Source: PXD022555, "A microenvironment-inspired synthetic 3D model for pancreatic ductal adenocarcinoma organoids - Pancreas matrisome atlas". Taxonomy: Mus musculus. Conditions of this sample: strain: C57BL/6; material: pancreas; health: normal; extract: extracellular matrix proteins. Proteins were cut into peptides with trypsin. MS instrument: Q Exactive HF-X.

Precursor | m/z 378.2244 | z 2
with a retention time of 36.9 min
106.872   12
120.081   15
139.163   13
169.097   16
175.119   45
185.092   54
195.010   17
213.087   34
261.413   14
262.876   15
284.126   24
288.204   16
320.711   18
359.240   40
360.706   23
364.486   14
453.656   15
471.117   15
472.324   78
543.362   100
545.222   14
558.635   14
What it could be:
1) DPAIALR, probability 50%
2) DPALALR, probability 50%
Neutral mass: 754.434 Da
Explained peaks for the leading candidate: y1 = 175.119, y2 = 288.204, y3 = 359.240, y4 = 472.324, y5 = 543.362, y6^2+ = 320.711, b2 = 213.087, b3 = 284.126, a2 = 185.092, internal PA = 169.097